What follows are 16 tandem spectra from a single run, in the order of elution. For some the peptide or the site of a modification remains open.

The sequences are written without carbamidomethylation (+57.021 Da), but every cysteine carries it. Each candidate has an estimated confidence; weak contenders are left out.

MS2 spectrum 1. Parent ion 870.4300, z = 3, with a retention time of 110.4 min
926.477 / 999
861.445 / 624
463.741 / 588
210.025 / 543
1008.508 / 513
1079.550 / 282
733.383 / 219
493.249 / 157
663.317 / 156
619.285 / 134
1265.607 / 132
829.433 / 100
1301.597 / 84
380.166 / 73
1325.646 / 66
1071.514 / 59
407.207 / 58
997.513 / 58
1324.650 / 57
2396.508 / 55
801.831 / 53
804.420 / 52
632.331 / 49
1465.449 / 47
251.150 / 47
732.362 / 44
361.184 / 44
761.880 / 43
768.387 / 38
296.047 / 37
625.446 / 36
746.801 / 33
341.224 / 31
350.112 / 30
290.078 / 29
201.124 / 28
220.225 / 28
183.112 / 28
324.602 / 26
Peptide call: LTN[+0.9840]AEEHLTISDVSTAPPIPDTMR (confidence 0.60); or LTNAEEHLTISDVSTAPPIPDTMR selected as M+1 (confidence 0.30)
A deamidated peptide is hard to tell from a heavier isotope of the unmodified one.
Organism: Caenorhabditis elegans; Precursor neutral mass: 2608.268 Da
Labelled peaks for the leading candidate:
926.477 / 999 y8
861.445 / 624 none
463.741 / 588 y8^2
210.025 / 543 none
1008.508 / 513 none
1079.550 / 282 none
733.383 / 219 none
493.249 / 157 none
663.317 / 156 b12^2
619.285 / 134 y5
1265.607 / 132 none
829.433 / 100 y7
1301.597 / 84 none
380.166 / 73 none
1325.646 / 66 b12
1071.514 / 59 none
407.207 / 58 y3
997.513 / 58 y9
1324.650 / 57 none
2396.508 / 55 none
801.831 / 53 none
804.420 / 52 none
632.331 / 49 none
1465.449 / 47 none
251.150 / 47 none
732.362 / 44 y6
361.184 / 44 none
761.880 / 43 none
768.387 / 38 none
296.047 / 37 none
625.446 / 36 none
746.801 / 33 none
341.224 / 31 none
350.112 / 30 none
290.078 / 29 none
201.124 / 28 none
220.225 / 28 none
183.112 / 28 none
324.602 / 26 none

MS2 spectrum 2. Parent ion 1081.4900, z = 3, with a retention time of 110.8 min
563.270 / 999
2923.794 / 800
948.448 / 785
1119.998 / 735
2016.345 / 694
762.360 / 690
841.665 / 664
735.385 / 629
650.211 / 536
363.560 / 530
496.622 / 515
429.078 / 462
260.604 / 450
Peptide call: NEKTSELVYNQESEWAEQQWAQTGEEK selected as M+1 (confidence 0.40); or NEKTSELVYN[+0.9840]QESEWAEQQWAQTGEEK (confidence 0.10); or N[+0.9840]EKTSELVYNQESEWAEQQWAQTGEEK (confidence 0.05)
A deamidated peptide is hard to tell from a heavier isotope of the unmodified one.
Precursor neutral mass: 3241.448 Da (M+1 peak)
Labelled peaks for the leading candidate:
563.270 / 999 y5
2923.794 / 800 none
948.448 / 785 y8
1119.998 / 735 none
2016.345 / 694 none
762.360 / 690 y7
841.665 / 664 none
735.385 / 629 none
650.211 / 536 none
363.560 / 530 none
496.622 / 515 none
429.078 / 462 none
260.604 / 450 none

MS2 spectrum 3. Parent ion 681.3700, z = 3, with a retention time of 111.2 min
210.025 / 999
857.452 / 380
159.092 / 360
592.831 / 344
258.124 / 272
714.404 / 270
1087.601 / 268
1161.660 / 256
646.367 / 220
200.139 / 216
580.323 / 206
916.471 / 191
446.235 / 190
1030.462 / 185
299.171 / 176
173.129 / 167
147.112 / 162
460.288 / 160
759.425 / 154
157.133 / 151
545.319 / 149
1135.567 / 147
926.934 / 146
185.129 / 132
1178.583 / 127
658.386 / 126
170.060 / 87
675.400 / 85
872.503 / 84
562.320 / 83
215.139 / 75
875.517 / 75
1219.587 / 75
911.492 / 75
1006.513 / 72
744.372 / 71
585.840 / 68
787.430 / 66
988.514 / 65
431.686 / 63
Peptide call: KLGCGLDLPPDSILVQSTK selected as M+1 (confidence 0.90)
Backbone bonds with an ion: 7 of 18; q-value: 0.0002; Organism: Caenorhabditis elegans; Precursor neutral mass: 2041.088 Da (M+1 peak); Residues whose order the peaks leave open: K1-D7, P10-D11, S12-I13, V15-T18
Labelled peaks:
210.025 / 999 none
857.452 / 380 b8
159.092 / 360 y3-H2O^2
592.831 / 344 y11^2
258.124 / 272 none
714.404 / 270 none
1087.601 / 268 y10
1161.660 / 256 none
646.367 / 220 none
200.139 / 216 none
580.323 / 206 none
916.471 / 191 none
446.235 / 190 none
1030.462 / 185 none
299.171 / 176 none
173.129 / 167 none
147.112 / 162 y1
460.288 / 160 none
759.425 / 154 none
157.133 / 151 none
545.319 / 149 none
1135.567 / 147 none
926.934 / 146 none
185.129 / 132 none
1178.583 / 127 none
658.386 / 126 y6-NH3
170.060 / 87 none
675.400 / 85 y6
872.503 / 84 none
562.320 / 83 y5
215.139 / 75 none
875.517 / 75 y8
1219.587 / 75 none
911.492 / 75 none
1006.513 / 72 none
744.372 / 71 b7
585.840 / 68 none
787.430 / 66 none
988.514 / 65 none
431.686 / 63 none

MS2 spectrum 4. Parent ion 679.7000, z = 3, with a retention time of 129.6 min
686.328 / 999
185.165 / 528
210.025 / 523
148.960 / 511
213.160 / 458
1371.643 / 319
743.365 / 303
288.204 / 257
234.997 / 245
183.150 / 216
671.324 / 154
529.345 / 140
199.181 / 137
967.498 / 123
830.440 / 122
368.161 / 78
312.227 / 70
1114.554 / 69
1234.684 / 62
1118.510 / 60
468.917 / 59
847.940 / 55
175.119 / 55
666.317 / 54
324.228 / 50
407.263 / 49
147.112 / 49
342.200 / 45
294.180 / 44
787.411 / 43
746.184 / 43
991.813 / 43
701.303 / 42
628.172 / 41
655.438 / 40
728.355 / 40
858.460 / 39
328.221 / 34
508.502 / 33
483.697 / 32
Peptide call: LVEPIIPCFHDADLQIR selected as M+1 (confidence 0.99)
Backbone bonds with an ion: 9 of 16; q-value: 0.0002; Organism: Caenorhabditis elegans; Precursor neutral mass: 2036.078 Da (M+1 peak); Residues whose order the peaks leave open: L1-V2, P4-I6, P7-C8, D11-D13, L14-Q15
Labelled peaks:
686.328 / 999 y11^2
185.165 / 528 a2
210.025 / 523 none
148.960 / 511 none
213.160 / 458 b2
1371.643 / 319 y11
743.365 / 303 none
288.204 / 257 y2
234.997 / 245 none
183.150 / 216 none
671.324 / 154 none
529.345 / 140 y4
199.181 / 137 none
967.498 / 123 y8
830.440 / 122 y7
368.161 / 78 none
312.227 / 70 none
1114.554 / 69 y9
1234.684 / 62 none
1118.510 / 60 none
468.917 / 59 none
847.940 / 55 y14^2
175.119 / 55 y1
666.317 / 54 none
324.228 / 50 internal-PII
407.263 / 49 none
147.112 / 49 none
342.200 / 45 b3
294.180 / 44 none
787.411 / 43 none
746.184 / 43 none
991.813 / 43 none
701.303 / 42 none
628.172 / 41 none
655.438 / 40 none
728.355 / 40 none
858.460 / 39 none
328.221 / 34 none
508.502 / 33 none
483.697 / 32 none

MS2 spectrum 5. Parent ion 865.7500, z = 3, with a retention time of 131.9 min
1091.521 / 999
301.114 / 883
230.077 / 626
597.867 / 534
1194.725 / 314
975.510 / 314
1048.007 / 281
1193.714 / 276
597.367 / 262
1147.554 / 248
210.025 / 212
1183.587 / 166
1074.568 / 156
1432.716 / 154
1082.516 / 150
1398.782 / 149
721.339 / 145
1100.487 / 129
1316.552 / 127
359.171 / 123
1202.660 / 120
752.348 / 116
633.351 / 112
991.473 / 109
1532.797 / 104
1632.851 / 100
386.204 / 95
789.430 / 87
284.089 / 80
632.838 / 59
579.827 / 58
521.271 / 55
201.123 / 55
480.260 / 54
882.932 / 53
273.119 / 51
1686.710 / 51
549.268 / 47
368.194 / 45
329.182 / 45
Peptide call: NDAISGGSEMTVDDKVWQMELIR selected as M+1 (confidence 0.90)
Backbone bonds with an ion: 8 of 22; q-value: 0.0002; Organism: Caenorhabditis elegans; Precursor neutral mass: 2594.228 Da (M+1 peak); Residues whose order the peaks leave open: N1-D2, I4-M10, T11-V12, Q18-R23
Labelled peaks:
1091.521 / 999 none
301.114 / 883 b3
230.077 / 626 b2
597.867 / 534 none
1194.725 / 314 none
975.510 / 314 y7
1048.007 / 281 none
1193.714 / 276 none
597.367 / 262 none
1147.554 / 248 y20^2
210.025 / 212 none
1183.587 / 166 none
1074.568 / 156 y8
1432.716 / 154 y11
1082.516 / 150 y19-NH3^2
1398.782 / 149 none
721.339 / 145 none
1100.487 / 129 none
1316.552 / 127 none
359.171 / 123 none
1202.660 / 120 y9
752.348 / 116 none
633.351 / 112 none
991.473 / 109 none
1532.797 / 104 none
1632.851 / 100 y13
386.204 / 95 none
789.430 / 87 y6
284.089 / 80 b3-NH3
632.838 / 59 none
579.827 / 58 none
521.271 / 55 none
201.123 / 55 none
480.260 / 54 none
882.932 / 53 none
273.119 / 51 a3
1686.710 / 51 none
549.268 / 47 none
368.194 / 45 none
329.182 / 45 internal-AISG

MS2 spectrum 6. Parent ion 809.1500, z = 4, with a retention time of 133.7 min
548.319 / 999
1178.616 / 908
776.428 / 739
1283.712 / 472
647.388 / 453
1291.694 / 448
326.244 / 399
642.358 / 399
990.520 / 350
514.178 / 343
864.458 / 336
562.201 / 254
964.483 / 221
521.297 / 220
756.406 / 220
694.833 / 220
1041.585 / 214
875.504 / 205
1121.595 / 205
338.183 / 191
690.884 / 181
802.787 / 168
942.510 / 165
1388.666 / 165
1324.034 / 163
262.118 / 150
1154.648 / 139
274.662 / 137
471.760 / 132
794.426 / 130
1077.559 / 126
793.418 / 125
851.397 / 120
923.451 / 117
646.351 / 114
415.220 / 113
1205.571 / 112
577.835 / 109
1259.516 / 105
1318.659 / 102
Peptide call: SLHPSVHALVLEPMMSDPDGEDVEVPYIR selected as M+1 (confidence 0.99)
Backbone bonds with an ion: 14 of 28; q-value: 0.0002; Organism: Caenorhabditis elegans; Precursor neutral mass: 3232.571 Da (M+1 peak); Residues whose order the peaks leave open: S1-H3, P4-A8, M15-D17, P18-E21, P26-R29
Labelled peaks:
548.319 / 999 y4
1178.616 / 908 none
776.428 / 739 y6
1283.712 / 472 b12
647.388 / 453 y5
1291.694 / 448 none
326.244 / 399 internal-LVL
642.358 / 399 b12^2
990.520 / 350 y8
514.178 / 343 internal-PDGED
864.458 / 336 none
562.201 / 254 internal-PMMSD
964.483 / 221 none
521.297 / 220 b10^2
756.406 / 220 b14^2
694.833 / 220 y12^2
1041.585 / 214 b10
875.504 / 205 y7
1121.595 / 205 none
338.183 / 191 b3
690.884 / 181 b13^2
802.787 / 168 none
942.510 / 165 b9
1388.666 / 165 y12
1324.034 / 163 none
262.118 / 150 none
1154.648 / 139 b11
274.662 / 137 y4^2
471.760 / 132 b9^2
794.426 / 130 none
1077.559 / 126 none
793.418 / 125 none
851.397 / 120 none
923.451 / 117 none
646.351 / 114 none
415.220 / 113 b8^2
1205.571 / 112 none
577.835 / 109 b11^2
1259.516 / 105 none
1318.659 / 102 none

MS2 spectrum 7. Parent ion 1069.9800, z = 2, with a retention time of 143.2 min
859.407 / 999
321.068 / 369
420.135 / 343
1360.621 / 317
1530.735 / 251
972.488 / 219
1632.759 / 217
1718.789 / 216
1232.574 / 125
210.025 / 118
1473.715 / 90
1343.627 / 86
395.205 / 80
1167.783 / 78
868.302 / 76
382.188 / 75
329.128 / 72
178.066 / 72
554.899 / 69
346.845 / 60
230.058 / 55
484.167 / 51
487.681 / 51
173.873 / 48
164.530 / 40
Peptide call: CCVSTGIQMELPFGYYGR selected as M+1 (confidence 0.99)
Backbone bonds with an ion: 9 of 17; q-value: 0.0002; Organism: Caenorhabditis elegans; Precursor neutral mass: 2137.945 Da (M+1 peak); Residues whose order the peaks leave open: S4-T5, M9-E10, P12-Y15, Y16-R18
Labelled peaks:
859.407 / 999 y7
321.068 / 369 b2
420.135 / 343 b3
1360.621 / 317 y11
1530.735 / 251 y13
972.488 / 219 y8
1632.759 / 217 none
1718.789 / 216 none
1232.574 / 125 y10
210.025 / 118 none
1473.715 / 90 y12
1343.627 / 86 none
395.205 / 80 y3
1167.783 / 78 none
868.302 / 76 none
382.188 / 75 none
329.128 / 72 none
178.066 / 72 none
554.899 / 69 none
346.845 / 60 none
230.058 / 55 none
484.167 / 51 none
487.681 / 51 none
173.873 / 48 none
164.530 / 40 none

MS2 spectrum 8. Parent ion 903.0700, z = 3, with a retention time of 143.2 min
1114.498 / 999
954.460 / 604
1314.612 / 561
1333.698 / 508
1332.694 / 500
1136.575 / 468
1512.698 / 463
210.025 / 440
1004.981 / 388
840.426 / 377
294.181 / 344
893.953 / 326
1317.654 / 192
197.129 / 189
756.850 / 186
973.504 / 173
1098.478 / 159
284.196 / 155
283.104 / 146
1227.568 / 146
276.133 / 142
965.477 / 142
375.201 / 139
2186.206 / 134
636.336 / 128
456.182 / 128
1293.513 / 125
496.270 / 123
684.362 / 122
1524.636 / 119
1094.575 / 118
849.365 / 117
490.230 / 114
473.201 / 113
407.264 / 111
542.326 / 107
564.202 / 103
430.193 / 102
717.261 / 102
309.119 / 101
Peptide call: QFVDCAQNQSDVSLCNGFNDIFK selected as M+1 (confidence 0.95)
Backbone bonds with an ion: 13 of 22; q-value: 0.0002; Organism: Caenorhabditis elegans; Precursor neutral mass: 2706.188 Da (M+1 peak); Residues whose order the peaks leave open: Q1-F2, C5-Q7, N8-D11, G17-F18, N19-D20, F22-K23
Labelled peaks:
1114.498 / 999 y9
954.460 / 604 y8
1314.612 / 561 y11
1333.698 / 508 none
1332.694 / 500 none
1136.575 / 468 none
1512.698 / 463 none
210.025 / 440 none
1004.981 / 388 none
840.426 / 377 y7
294.181 / 344 y2
893.953 / 326 none
1317.654 / 192 none
197.129 / 189 none
756.850 / 186 none
973.504 / 173 none
1098.478 / 159 none
284.196 / 155 none
283.104 / 146 none
1227.568 / 146 y10
276.133 / 142 b2
965.477 / 142 none
375.201 / 139 b3
2186.206 / 134 none
636.336 / 128 y5
456.182 / 128 none
1293.513 / 125 b11
496.270 / 123 none
684.362 / 122 none
1524.636 / 119 none
1094.575 / 118 none
849.365 / 117 b7
490.230 / 114 b4
473.201 / 113 b4-NH3
407.264 / 111 y3
542.326 / 107 none
564.202 / 103 none
430.193 / 102 internal-QSDV
717.261 / 102 none
309.119 / 101 none

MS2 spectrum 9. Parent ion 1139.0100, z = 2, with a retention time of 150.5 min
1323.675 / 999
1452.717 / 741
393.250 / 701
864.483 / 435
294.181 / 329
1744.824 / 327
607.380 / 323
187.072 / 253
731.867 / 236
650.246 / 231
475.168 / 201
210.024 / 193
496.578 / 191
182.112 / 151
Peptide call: GETDEEYEWCIEQTIVFK selected as M+1 (confidence 0.90)
Backbone bonds with an ion: 8 of 17; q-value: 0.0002; Organism: Caenorhabditis elegans; Precursor neutral mass: 2276.005 Da (M+1 peak); Residues whose order the peaks leave open: G1-E2, T3-E5, E6-Y7, W9-I11, E12-Q13, T14-I15, F17-K18
Labelled peaks:
1323.675 / 999 y10
1452.717 / 741 y11
393.250 / 701 y3
864.483 / 435 y7
294.181 / 329 y2
1744.824 / 327 y13
607.380 / 323 y5
187.072 / 253 b2
731.867 / 236 none
650.246 / 231 none
475.168 / 201 internal-ETDE
210.024 / 193 none
496.578 / 191 none
182.112 / 151 none

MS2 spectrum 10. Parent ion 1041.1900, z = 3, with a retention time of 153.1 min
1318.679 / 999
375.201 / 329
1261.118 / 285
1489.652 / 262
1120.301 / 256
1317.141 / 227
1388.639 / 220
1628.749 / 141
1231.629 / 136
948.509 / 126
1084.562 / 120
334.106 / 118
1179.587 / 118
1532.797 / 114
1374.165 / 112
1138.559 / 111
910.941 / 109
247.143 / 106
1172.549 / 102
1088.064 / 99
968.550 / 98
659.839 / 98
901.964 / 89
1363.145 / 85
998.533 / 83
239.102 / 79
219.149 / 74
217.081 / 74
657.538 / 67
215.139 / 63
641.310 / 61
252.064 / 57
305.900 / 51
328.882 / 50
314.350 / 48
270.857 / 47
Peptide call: VFQINGADTGNDDLKTLPCISLEIYAPR selected as M+1 (confidence 0.60); or VFQIN[+0.9840]GADTGNDDLKTLPCISLEIYAPR (confidence 0.30)
A deamidated peptide is hard to tell from a heavier isotope of the unmodified one.
Organism: Caenorhabditis elegans; Precursor neutral mass: 3120.548 Da (M+1 peak)
Labelled peaks for the leading candidate:
1318.679 / 999 y11
375.201 / 329 b3
1261.118 / 285 none
1489.652 / 262 none
1120.301 / 256 none
1317.141 / 227 y24^2
1388.639 / 220 none
1628.749 / 141 none
1231.629 / 136 y22^2
948.509 / 126 y8
1084.562 / 120 none
334.106 / 118 none
1179.587 / 118 none
1532.797 / 114 y13
1374.165 / 112 none
1138.559 / 111 none
910.941 / 109 none
247.143 / 106 b2
1172.549 / 102 none
1088.064 / 99 y19^2
968.550 / 98 none
659.839 / 98 y11^2
901.964 / 89 b17^2
1363.145 / 85 none
998.533 / 83 none
239.102 / 79 none
219.149 / 74 a2
217.081 / 74 internal-DT
657.538 / 67 none
215.139 / 63 internal-TL
641.310 / 61 none
252.064 / 57 none
305.900 / 51 none
328.882 / 50 none
314.350 / 48 none
270.857 / 47 none

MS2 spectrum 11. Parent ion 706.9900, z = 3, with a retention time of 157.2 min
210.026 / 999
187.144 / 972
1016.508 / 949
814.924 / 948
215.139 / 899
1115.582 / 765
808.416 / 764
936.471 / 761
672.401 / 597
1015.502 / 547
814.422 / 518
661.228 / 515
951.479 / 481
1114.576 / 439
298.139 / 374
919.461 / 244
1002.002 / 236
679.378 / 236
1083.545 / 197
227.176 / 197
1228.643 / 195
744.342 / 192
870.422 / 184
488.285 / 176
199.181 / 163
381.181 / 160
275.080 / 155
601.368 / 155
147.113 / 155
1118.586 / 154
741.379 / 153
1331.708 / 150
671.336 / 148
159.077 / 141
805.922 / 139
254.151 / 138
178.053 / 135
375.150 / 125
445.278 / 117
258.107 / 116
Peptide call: NCEQELNFFQESFNALK selected as M+1 (confidence 0.75); or NCEQELN[+0.9840]FFQESFNALK (confidence 0.20)
A deamidated peptide is hard to tell from a heavier isotope of the unmodified one.
Organism: Caenorhabditis elegans; Precursor neutral mass: 2117.948 Da (M+1 peak)
Labelled peaks for the leading candidate:
210.026 / 999 none
187.144 / 972 none
1016.508 / 949 none
814.924 / 948 none
215.139 / 899 none
1115.582 / 765 none
808.416 / 764 y7
936.471 / 761 y8
672.401 / 597 none
1015.502 / 547 none
814.422 / 518 none
661.228 / 515 b5
951.479 / 481 none
1114.576 / 439 none
298.139 / 374 none
919.461 / 244 y8-NH3
1002.002 / 236 none
679.378 / 236 y6
1083.545 / 197 y9
227.176 / 197 none
1228.643 / 195 none
744.342 / 192 none
870.422 / 184 none
488.285 / 176 none
199.181 / 163 none
381.181 / 160 none
275.080 / 155 b2
601.368 / 155 none
147.113 / 155 y1
1118.586 / 154 none
741.379 / 153 none
1331.708 / 150 none
671.336 / 148 none
159.077 / 141 none
805.922 / 139 none
254.151 / 138 none
178.053 / 135 none
375.150 / 125 none
445.278 / 117 y4
258.107 / 116 none

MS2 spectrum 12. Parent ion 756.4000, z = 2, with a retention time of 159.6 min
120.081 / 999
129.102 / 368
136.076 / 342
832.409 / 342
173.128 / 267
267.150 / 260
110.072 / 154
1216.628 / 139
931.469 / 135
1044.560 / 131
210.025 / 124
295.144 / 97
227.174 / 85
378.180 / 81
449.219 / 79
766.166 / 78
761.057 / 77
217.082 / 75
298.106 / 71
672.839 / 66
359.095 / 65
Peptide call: FFTALVEELTNAR selected as M+1 (confidence 0.90)
Backbone bonds with an ion: 4 of 12; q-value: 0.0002; Organism: Caenorhabditis elegans; Precursor neutral mass: 1510.785 Da (M+1 peak); Residues whose order the peaks leave open: T3-A4, E7-R13
Labelled peaks:
120.081 / 999 immonium F
129.102 / 368 none
136.076 / 342 none
832.409 / 342 y7
173.128 / 267 none
267.150 / 260 a2
110.072 / 154 none
1216.628 / 139 none
931.469 / 135 y8
1044.560 / 131 y9
210.025 / 124 none
295.144 / 97 b2
227.174 / 85 none
378.180 / 81 b3-H2O
449.219 / 79 b4-H2O
766.166 / 78 none
761.057 / 77 none
217.082 / 75 none
298.106 / 71 none
672.839 / 66 none
359.095 / 65 none

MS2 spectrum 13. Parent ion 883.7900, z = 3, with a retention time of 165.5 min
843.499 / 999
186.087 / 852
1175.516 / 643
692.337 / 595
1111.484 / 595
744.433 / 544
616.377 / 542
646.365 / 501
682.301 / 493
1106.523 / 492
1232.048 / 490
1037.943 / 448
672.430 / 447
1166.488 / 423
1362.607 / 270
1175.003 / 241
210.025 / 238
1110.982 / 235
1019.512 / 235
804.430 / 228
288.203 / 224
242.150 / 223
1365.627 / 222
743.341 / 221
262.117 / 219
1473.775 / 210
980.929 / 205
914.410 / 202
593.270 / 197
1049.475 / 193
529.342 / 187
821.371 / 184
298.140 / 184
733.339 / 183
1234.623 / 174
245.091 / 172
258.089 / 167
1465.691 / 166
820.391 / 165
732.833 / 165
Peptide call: M[+15.9949]IFGQVPCLLSGDEEIVQSGAIIR selected as M+1 (confidence 0.90)
Backbone bonds with an ion: 8 of 23; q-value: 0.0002; Organism: Caenorhabditis elegans; Precursor neutral mass: 2648.348 Da (M+1 peak); Residues whose order the peaks leave open: M1-Q5, P7-L10, S11-I16, G20-I22, I23-R24
Labelled peaks:
843.499 / 999 y8
186.087 / 852 none
1175.516 / 643 none
692.337 / 595 b6
1111.484 / 595 none
744.433 / 544 y7
616.377 / 542 y6
646.365 / 501 none
682.301 / 493 none
1106.523 / 492 none
1232.048 / 490 none
1037.943 / 448 none
672.430 / 447 none
1166.488 / 423 none
1362.607 / 270 none
1175.003 / 241 none
210.025 / 238 none
1110.982 / 235 none
1019.512 / 235 y19-H2O^2
804.430 / 228 none
288.203 / 224 y2
242.150 / 223 internal-GAI
1365.627 / 222 none
743.341 / 221 none
262.117 / 219 none
1473.775 / 210 y14
980.929 / 205 none
914.410 / 202 none
593.270 / 197 b5
1049.475 / 193 none
529.342 / 187 y5
821.371 / 184 none
298.140 / 184 none
733.339 / 183 none
1234.623 / 174 none
245.091 / 172 none
258.089 / 167 none
1465.691 / 166 none
820.391 / 165 none
732.833 / 165 none

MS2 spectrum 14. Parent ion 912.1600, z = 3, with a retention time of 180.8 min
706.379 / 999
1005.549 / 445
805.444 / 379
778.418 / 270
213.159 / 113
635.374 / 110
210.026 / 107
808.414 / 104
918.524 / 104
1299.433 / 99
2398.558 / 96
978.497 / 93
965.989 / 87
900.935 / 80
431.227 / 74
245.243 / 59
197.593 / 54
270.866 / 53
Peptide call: VLATDKQLDNLEQFISLVPGYIEK selected as M+1 (confidence 0.80); or VLATDKQLDN[+0.9840]LEQFISLVPGYIEK (confidence 0.05)
A deamidated peptide is hard to tell from a heavier isotope of the unmodified one.
Organism: Caenorhabditis elegans; Precursor neutral mass: 2733.458 Da (M+1 peak)
Labelled peaks for the leading candidate:
706.379 / 999 y6
1005.549 / 445 y9
805.444 / 379 y7
778.418 / 270 none
213.159 / 113 b2
635.374 / 110 none
210.026 / 107 none
808.414 / 104 b14^2
918.524 / 104 y8
1299.433 / 99 none
2398.558 / 96 none
978.497 / 93 none
965.989 / 87 none
900.935 / 80 none
431.227 / 74 internal-PGYI
245.243 / 59 none
197.593 / 54 none
270.866 / 53 none

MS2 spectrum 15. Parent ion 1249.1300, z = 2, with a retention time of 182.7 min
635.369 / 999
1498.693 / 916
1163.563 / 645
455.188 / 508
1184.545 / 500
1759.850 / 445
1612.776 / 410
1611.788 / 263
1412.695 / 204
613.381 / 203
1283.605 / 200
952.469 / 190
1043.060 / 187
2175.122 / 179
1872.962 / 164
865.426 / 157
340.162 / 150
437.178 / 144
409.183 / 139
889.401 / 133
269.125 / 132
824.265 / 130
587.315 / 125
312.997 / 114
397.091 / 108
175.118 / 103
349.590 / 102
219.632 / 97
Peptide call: VAPGNADLFISQVTMSGFQNMLR selected as M+1 (confidence 0.90)
Backbone bonds with an ion: 8 of 22; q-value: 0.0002; Organism: Caenorhabditis elegans; Precursor neutral mass: 2496.245 Da (M+1 peak); Residues whose order the peaks leave open: V1-A2, P3-F9, S11-Q12, T14-M15, G17-L22
Labelled peaks:
635.369 / 999 none
1498.693 / 916 y13
1163.563 / 645 y21^2
455.188 / 508 none
1184.545 / 500 y10
1759.850 / 445 none
1612.776 / 410 none
1611.788 / 263 y14
1412.695 / 204 none
613.381 / 203 none
1283.605 / 200 y11
952.469 / 190 y8
1043.060 / 187 none
2175.122 / 179 none
1872.962 / 164 none
865.426 / 157 y7
340.162 / 150 internal-APGN
437.178 / 144 none
409.183 / 139 none
889.401 / 133 none
269.125 / 132 none
824.265 / 130 none
587.315 / 125 none
312.997 / 114 none
397.091 / 108 none
175.118 / 103 y1
349.590 / 102 none
219.632 / 97 none

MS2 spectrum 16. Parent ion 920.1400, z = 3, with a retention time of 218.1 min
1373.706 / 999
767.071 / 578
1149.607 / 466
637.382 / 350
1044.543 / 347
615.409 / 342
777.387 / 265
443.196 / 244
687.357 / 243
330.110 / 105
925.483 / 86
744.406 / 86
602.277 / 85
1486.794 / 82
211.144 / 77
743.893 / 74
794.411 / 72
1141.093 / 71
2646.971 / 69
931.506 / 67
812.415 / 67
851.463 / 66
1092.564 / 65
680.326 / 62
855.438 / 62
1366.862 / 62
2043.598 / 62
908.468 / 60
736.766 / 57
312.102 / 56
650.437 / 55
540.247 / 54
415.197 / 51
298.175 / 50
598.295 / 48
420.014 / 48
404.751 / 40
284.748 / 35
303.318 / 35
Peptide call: CSVLPISANDTLIPVMDAVKEELSR selected as M+1 (confidence 0.90)
Backbone bonds with an ion: 6 of 24; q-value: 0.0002; Organism: Caenorhabditis elegans; Precursor neutral mass: 2757.398 Da (M+1 peak); Residues whose order the peaks leave open: C1-L4, P5-I6, S7-N9, D10-L12, P14-D17, A18-R25
Labelled peaks:
1373.706 / 999 y12
767.071 / 578 none
1149.607 / 466 y21^2
637.382 / 350 none
1044.543 / 347 y19^2
615.409 / 342 none
777.387 / 265 none
443.196 / 244 internal-PVMD
687.357 / 243 y12^2
330.110 / 105 none
925.483 / 86 none
744.406 / 86 none
602.277 / 85 none
1486.794 / 82 y13
211.144 / 77 internal-LP
743.893 / 74 y13^2
794.411 / 72 none
1141.093 / 71 y21-NH3^2
2646.971 / 69 none
931.506 / 67 y8
812.415 / 67 none
851.463 / 66 none
1092.564 / 65 y20-NH3^2
680.326 / 62 none
855.438 / 62 none
1366.862 / 62 none
2043.598 / 62 none
908.468 / 60 y16^2
736.766 / 57 none
312.102 / 56 none
650.437 / 55 none
540.247 / 54 none
415.197 / 51 none
298.175 / 50 internal-PIS
598.295 / 48 none
420.014 / 48 none
404.751 / 40 none
284.748 / 35 none
303.318 / 35 none

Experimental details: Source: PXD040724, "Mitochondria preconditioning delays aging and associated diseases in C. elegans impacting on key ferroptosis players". The sample derives from Caenorhabditis elegans. Recorded for this sample: material: whole worms; extract: tryptic digest of worm lysate. For digestion, trypsin was used. Instrument = Q Exactive.